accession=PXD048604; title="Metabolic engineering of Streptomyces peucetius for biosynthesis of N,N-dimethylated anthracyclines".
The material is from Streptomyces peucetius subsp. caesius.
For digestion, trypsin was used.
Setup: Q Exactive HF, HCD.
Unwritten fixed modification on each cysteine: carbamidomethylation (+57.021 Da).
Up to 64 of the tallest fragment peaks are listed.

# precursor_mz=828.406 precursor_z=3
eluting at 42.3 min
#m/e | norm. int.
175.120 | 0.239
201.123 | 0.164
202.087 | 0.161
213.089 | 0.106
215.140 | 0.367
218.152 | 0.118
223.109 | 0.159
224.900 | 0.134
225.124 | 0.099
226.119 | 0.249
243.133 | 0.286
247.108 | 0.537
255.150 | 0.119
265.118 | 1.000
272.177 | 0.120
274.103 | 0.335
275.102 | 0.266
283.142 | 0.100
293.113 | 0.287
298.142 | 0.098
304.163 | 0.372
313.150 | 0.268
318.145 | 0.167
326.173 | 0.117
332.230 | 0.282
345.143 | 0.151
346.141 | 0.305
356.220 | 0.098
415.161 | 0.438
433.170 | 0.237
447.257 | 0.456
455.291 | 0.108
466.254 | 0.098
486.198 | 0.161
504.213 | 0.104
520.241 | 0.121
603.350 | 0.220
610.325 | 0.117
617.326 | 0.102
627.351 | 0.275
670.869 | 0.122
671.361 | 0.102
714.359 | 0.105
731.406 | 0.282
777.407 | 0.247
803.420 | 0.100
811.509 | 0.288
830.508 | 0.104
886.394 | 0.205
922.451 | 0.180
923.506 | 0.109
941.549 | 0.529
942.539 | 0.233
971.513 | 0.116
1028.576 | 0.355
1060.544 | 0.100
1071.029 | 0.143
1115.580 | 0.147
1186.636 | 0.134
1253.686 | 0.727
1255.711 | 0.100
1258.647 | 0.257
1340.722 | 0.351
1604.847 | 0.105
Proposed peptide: EYASADIETYSPQSPLGAGVN[Deamidated]GKK [fairly high]
Formula: C108H167N27O40 | Matched intensity: 54% | Cleavages seen: 11 of 23 | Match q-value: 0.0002 | Residues the ladder does not order: E1-Y2, S4-E8, T9-Y10, P12-Q13, P15-L16, G17-A18, G19-V20, G22-K24
Assignments:
mz,ion
265.118,a2
1253.686,y13
941.549,y10
447.257,y4
215.140,internal IE-CO
1028.576,y11
1340.722,y14
274.103,internal SAD
346.141,b3-H2O
293.113,b2
243.133,internal IE
332.230,y3
731.406,y8
627.351,y13 2+
313.150,internal SPQ
275.102,b2-H2O
226.119,internal PQ
433.170,b4-H2O
603.350,y6
345.143,internal ASAD
670.869,y14 2+
1604.847,y16
504.213,b5-H2O
1060.544,y21 2+
225.124,internal IE-H2O